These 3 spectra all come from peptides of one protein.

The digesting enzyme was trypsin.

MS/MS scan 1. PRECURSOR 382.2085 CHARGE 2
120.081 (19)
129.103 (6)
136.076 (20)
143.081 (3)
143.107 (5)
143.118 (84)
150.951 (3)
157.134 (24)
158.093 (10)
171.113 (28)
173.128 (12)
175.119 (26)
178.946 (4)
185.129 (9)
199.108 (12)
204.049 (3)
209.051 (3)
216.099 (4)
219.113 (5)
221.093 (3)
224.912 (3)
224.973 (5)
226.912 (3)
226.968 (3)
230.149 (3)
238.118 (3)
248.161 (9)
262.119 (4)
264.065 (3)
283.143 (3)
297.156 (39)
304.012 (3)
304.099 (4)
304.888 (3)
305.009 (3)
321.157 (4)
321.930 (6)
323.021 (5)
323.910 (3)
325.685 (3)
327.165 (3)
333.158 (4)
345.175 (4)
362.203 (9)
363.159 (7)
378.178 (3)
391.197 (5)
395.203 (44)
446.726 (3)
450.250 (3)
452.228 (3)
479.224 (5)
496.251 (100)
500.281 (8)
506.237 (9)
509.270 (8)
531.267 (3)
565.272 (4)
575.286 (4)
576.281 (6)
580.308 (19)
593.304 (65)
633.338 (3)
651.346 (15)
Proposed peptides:
1. GIPTGYR: very likely
Labelled peaks: 136.076 = immonium Y, 143.118 = a2+, 158.093 = y1-NH3+, 171.113 = b2+, 175.119 = y1+, 199.108 = internal PT, 221.093 = internal GY, 297.156 = y5++, 321.157 = y2-NH3+, 378.178 = y3-NH3+, 395.203 = y3+, 479.224 = y4-NH3+, 496.251 = y4+, 576.281 = y5-NH3+, 593.304 = y5+
Probable co-eluting peptide: LAAFNTK, 2+, precursor 382.72. Ions: 185.129 = b2+, 248.161 = y2+, 362.203 = y3+, 509.270 = y4+, 580.308 = y5+, 651.346 = y6+

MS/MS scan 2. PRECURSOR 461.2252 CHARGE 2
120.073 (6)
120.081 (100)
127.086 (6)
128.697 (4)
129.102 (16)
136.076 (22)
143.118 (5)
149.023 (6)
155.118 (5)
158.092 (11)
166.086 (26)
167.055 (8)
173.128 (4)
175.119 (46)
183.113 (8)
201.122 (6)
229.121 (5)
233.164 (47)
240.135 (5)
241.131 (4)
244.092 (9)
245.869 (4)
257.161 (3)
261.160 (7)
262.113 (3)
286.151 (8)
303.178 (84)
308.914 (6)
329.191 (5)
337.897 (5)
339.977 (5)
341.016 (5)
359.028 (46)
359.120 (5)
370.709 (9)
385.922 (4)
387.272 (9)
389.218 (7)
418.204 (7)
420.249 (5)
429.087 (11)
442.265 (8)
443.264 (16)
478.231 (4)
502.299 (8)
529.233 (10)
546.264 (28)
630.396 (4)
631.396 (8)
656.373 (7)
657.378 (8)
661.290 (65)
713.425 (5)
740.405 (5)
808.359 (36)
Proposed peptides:
1. LFDQDQR: near certain
Labelled peaks: 120.081 = immonium F, 158.092 = y1-NH3+, 175.119 = y1+, 233.164 = a2+, 244.092 = internal DQ, 261.160 = b2+, 286.151 = y2-NH3+, 303.178 = y2+, 359.120 = internal DQD, 418.204 = y3+, 529.233 = y4-NH3+, 546.264 = y4+, 661.290 = y5+, 808.359 = y6+

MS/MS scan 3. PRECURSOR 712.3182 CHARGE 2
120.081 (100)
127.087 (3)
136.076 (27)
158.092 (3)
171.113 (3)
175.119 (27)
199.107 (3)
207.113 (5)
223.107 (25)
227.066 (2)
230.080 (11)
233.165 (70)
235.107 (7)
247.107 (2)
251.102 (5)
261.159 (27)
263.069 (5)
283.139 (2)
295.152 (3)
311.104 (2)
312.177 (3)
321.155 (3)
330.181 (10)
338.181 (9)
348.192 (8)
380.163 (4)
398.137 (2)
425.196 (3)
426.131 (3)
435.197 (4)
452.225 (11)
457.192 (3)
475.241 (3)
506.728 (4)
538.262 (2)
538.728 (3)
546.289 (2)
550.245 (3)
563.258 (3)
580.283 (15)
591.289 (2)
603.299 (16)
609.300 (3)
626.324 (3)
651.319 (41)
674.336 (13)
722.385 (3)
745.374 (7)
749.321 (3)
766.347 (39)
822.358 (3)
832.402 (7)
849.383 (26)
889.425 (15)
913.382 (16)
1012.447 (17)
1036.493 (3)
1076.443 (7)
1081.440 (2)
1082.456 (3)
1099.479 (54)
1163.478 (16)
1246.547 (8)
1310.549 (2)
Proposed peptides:
1. IFSYM(+15.99)DAQNYR: near certain
Labelled peaks: 120.081 = immonium F, 136.076 = immonium Y, 158.092 = y1-NH3+, 175.119 = y1+, 207.113 = internal FS-CO, 223.107 = internal SY-CO, 233.165 = a2+, 235.107 = internal FS, 251.102 = internal SY, 261.159 = b2+, 263.069 = internal M(+15.99)D, 311.104 = internal YM(+15.99), 321.155 = y2-NH3+, 330.181 = b3-H2O+, 338.181 = y2+, 348.192 = b3+, 398.137 = internal SYM(+15.99), 425.196 = y7-CH4SO++, 426.131 = internal YM(+15.99)D, 435.197 = y3-NH3+, 452.225 = y3+, 457.192 = y7++, 506.728 = y8-CH4SO++, 538.728 = y8++, 563.258 = y4-NH3+, 580.283 = y4+, 651.319 = y5+, 749.321 = y6-NH3+, 766.347 = y6+, 849.383 = y7-CH4SO+, 913.382 = y7+, 1012.447 = y8-CH4SO+, 1076.443 = y8+, 1099.479 = y9-CH4SO+, 1163.478 = y9+, 1246.547 = y10-CH4SO+, 1310.549 = y10+

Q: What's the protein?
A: Catalase (PTSG_08456, F2UJR4, Salpingoeca rosetta).

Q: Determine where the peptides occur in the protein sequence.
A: GIPTGYR (302-308), IFSYMDAQNYR (453-463), LFDQDQR (540-546).

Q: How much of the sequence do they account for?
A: Residue count: 25 covered of 592 total (4%).